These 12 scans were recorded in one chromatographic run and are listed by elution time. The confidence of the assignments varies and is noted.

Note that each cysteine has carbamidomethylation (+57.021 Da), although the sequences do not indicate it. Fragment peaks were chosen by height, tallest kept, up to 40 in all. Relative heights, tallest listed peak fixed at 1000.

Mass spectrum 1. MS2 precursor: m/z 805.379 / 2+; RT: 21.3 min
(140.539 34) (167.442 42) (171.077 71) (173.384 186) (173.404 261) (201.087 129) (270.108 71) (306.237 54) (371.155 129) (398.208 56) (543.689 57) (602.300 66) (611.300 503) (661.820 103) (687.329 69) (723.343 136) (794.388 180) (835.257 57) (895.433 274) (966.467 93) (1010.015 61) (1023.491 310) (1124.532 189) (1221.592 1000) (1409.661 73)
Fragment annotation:
ion	m/z
y6	723.343
y7	794.388
y8	895.433
y9	966.467
y10	1023.491
y11	1124.532
y12	1221.592
y12++	611.300
y13++	661.820
y14	1409.661
b2	201.087
y12-H2O++	602.300
b3-H2O	270.108
b4-H2O	371.155
Proposed peptide: AESTPTGATASTTQMR (confidence 99%)
Formula: C63H108N20O27S; Bond coverage: 9 of 15; Precursor neutral mass: 1608.743 Da

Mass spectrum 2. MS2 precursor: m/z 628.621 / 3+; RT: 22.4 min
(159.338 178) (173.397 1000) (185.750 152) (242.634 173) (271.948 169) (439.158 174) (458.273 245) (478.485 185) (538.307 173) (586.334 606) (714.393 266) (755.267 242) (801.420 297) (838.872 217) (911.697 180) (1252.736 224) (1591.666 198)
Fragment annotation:
ion	m/z
y4	458.273
y6	586.334
y8	714.393
y9	801.420
b7	755.267
Proposed peptide: DTHGNDDIGSASGAGAVSPR (confidence 90%)
Formula: C74H118N26O32; Bond coverage: 5 of 19; Precursor neutral mass: 1882.841 Da

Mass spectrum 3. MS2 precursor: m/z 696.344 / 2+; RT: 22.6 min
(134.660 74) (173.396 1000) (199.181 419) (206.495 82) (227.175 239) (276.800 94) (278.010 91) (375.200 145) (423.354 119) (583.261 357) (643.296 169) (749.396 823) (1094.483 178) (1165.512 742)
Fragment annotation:
ion	m/z
y6	749.396
y6++	375.200
y9	1094.483
y10	1165.512
y10++	583.261
b2	227.175
b6	643.296
a2	199.181
Proposed peptide: LIADDDPGYKER (confidence 85%)
Formula: C60H94N16O22; Bond coverage: 3 of 11; Precursor neutral mass: 1390.673 Da

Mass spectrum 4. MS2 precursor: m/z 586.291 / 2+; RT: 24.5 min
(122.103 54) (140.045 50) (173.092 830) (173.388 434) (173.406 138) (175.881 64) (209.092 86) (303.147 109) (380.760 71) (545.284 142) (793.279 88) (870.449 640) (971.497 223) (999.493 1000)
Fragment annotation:
ion	m/z
y2	173.092
b4	545.284
b7	870.449
b8	999.493
b2-NH3	303.147
a8	971.497
Proposed peptide: YRPQPIDEPG (confidence 85%)
Formula: C52H78N14O17; Bond coverage: 3 of 9; Precursor neutral mass: 1170.567 Da

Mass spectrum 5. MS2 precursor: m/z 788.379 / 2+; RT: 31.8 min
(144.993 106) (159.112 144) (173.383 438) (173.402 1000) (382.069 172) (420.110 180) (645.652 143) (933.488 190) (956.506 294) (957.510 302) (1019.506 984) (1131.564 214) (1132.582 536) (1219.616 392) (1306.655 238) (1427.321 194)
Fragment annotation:
ion	m/z
y9	1019.506
y10	1132.582
y11	1219.616
y12	1306.655
Proposed peptide: DGPSSLSLDEEVATR (confidence 90%)
Formula: C64H106N18O28; Bond coverage: 4 of 14; Precursor neutral mass: 1574.743 Da

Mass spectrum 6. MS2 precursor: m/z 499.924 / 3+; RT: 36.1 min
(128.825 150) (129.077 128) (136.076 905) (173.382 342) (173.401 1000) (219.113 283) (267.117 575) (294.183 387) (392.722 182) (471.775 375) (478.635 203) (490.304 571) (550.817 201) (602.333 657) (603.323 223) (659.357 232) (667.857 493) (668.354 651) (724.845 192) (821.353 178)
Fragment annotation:
ion	m/z
y2	294.183
y4	490.304
y8++	471.775
y10++	602.333
y11++	667.857
a2	267.117
Imm-Y	136.076
y11++ 13C	668.354
Proposed peptide: YMFNHTTIPVFK (confidence 90%)
Formula: C72H104N16O17S; Bond coverage: 5 of 11; Precursor neutral mass: 1496.750 Da

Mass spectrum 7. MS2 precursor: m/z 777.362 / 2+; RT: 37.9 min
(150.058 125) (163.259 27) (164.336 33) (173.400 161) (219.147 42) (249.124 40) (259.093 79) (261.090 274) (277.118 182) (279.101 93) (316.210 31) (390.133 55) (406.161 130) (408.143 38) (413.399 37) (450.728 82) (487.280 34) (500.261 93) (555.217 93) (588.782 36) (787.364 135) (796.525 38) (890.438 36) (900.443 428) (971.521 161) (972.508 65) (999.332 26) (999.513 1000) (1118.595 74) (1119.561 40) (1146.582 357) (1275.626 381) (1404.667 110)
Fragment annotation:
ion	m/z
y1	150.058
y2	279.101
y3	408.143
y4	555.217
b7	787.364
b8	900.443
b8++	450.728
b9	999.513
b9++	500.261
b10	1146.582
b11	1275.626
b12	1404.667
y2-H2O	261.090
y3-H2O	390.133
a9	971.521
internal-FE-CO	249.124
internal-EE	259.093
internal-FE	277.118
internal-FEE	406.161
Proposed peptide: VRESGEELVFEEM (confidence 99%)
Formula: C66H104N16O25S; Bond coverage: 6 of 12; Precursor neutral mass: 1552.709 Da

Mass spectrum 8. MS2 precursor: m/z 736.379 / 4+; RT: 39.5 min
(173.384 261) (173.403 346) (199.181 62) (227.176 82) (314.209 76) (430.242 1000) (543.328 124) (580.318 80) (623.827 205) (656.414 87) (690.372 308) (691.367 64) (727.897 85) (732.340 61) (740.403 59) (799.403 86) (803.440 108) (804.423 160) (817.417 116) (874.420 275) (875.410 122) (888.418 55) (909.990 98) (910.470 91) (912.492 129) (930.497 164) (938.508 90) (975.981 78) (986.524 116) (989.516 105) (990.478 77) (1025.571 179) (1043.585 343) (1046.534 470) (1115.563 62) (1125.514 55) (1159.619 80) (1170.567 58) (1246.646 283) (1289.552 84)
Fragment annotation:
ion	m/z
y14++	740.403
y16++	804.423
y20++	986.524
y21+++	690.372
b8	874.420
b11	1125.514
Proposed peptide: NTYSHTGLPPGPIGAVDSAGLMGVLHPQR (confidence 40%)
Precursor neutral mass: 2941.487 Da

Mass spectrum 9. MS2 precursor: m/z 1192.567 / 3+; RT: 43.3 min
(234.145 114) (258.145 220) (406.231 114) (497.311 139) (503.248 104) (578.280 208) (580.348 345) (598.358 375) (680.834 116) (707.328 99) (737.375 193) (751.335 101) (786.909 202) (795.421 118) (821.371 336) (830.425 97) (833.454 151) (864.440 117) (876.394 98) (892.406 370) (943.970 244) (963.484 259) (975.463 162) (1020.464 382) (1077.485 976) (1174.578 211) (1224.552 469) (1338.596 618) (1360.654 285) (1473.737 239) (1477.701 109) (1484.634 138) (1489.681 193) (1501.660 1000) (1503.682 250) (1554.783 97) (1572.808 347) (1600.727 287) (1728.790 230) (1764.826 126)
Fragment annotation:
ion	m/z
y2	234.145
y4	406.231
y6	578.280
y7	707.328
y8	821.371
y9	892.406
y11	1020.464
y12	1077.485
y13	1224.552
y14	1338.596
y15	1501.660
y15++	751.335
y16	1600.727
y18	1728.790
y30++	1489.681
b6	497.311
b7	598.358
b13	1174.578
b14	1360.654
b15	1473.737
b16	1572.808
y5-H2O	503.248
y15-NH3	1484.634
b7-H2O	580.348
Proposed peptide: IVGGVATPSGN[+0.9840]GYWLVSSTGAVYNFGGAANEGDTASK (confidence 90%)
Formula: C157H235N41O55; Bond coverage: 19 of 36; Precursor neutral mass: 3574.679 Da

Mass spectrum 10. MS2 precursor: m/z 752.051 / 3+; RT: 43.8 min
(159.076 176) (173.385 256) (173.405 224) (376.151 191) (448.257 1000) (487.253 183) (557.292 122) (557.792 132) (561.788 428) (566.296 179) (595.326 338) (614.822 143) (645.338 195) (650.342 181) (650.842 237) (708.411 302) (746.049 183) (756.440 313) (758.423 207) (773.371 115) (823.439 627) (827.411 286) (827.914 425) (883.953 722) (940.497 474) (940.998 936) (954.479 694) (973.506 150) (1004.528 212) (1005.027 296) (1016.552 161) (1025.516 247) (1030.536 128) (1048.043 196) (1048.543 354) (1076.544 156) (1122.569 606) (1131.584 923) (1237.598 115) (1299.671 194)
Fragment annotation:
ion	m/z
y4	448.257
y5	595.326
y6	708.411
y7	823.439
y8	954.479
y9	1025.516
y10	1122.569
y10++	561.788
y11	1237.598
y14++	827.411
y15++	883.953
y16++	940.497
y17++	1004.528
y18++	1048.043
y19++	1076.544
b2	159.076
b5	487.253
b7	756.440
b9	1016.552
b10	1131.584
b10++	566.296
b11++	614.822
b12	1299.671
b12++	650.342
b14++	773.371
b10-H2O++	557.292
precursor-NH3+++	746.049
internal-PYD	376.151
b10-H2O++ 13C	557.792
b12++ 13C	650.842
y14++ 13C	827.914
y16++ 13C	940.998
y17++ 13C	1005.027
y18++ 13C	1048.543
Proposed peptide: TGSQLLRPYDPAMDLFPFGK picked at isotope +1 (confidence 99%)
Formula: C104H157N25O29S; Bond coverage: 15 of 19; Precursor neutral mass: 2253.131 Da (M+1 peak)

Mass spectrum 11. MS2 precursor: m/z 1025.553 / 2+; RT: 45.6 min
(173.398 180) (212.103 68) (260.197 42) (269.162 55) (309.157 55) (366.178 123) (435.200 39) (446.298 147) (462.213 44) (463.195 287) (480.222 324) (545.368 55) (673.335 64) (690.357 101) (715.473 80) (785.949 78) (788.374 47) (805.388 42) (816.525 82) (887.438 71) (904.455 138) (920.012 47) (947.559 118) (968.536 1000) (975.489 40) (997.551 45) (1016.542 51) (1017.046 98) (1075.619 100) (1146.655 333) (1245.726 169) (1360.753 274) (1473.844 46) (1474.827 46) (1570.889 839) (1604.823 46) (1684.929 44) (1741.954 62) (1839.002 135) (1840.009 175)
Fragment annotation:
ion	m/z
y2	260.197
y4	446.298
y5	545.368
y7	715.473
y8	816.525
y9	947.559
y10	1075.619
y11	1146.655
y12	1245.726
y13	1360.753
y14	1473.844
y15	1570.889
y15++	785.949
y16	1684.929
y17	1741.954
y18	1839.002
y18++	920.012
y19++	968.536
b3	212.103
b4	309.157
b5	366.178
b6	480.222
b8	690.357
b9	805.388
b10	904.455
b11	975.489
b17	1604.823
b6-H2O	462.213
b6-NH3	463.195
b8-NH3	673.335
b10-NH3	887.438
precursor-H2O++	1016.542
precursor-NH3++	1017.046
y18 13C	1840.009
Proposed peptide: GGPPGNPIDVAQMTGLVSVLK (confidence 99%)
Formula: C90H152N24O28S; Bond coverage: 16 of 20; Precursor neutral mass: 2049.091 Da

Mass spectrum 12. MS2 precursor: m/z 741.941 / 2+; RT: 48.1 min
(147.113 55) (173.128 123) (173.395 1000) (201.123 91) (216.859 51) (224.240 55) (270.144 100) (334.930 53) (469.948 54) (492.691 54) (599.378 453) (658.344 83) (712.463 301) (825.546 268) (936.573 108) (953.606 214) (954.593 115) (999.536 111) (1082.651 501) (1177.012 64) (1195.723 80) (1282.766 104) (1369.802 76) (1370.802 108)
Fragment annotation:
ion	m/z
y1	147.113
y5	599.378
y6	712.463
y7	825.546
y8	953.606
y9	1082.651
y10	1195.723
y11	1282.766
y12	1369.802
b2	201.123
b6	658.344
y8-NH3	936.573
b3-H2O	270.144
a2	173.128
y12 13C	1370.802
Proposed peptide: ISSIQ[+0.9840]QLLPLLEK (confidence 90%); or ISSIQQ[+0.9840]LLPLLEK (confidence 5%)
Localization is not certain.
Formula: C68H119N15O21; Bond coverage: 9 of 12; Precursor neutral mass: 1481.867 Da

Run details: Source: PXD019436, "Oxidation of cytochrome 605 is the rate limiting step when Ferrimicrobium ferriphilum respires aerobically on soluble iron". Biological source: Ferrimicrobium acidiphilum DSM 19497. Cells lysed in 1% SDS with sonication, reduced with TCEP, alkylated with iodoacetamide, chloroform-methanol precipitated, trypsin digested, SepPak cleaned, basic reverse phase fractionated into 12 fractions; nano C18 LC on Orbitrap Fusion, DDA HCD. The enzyme used for digestion was trypsin. Which instrument and fragmentation? Orbitrap Fusion and HCD.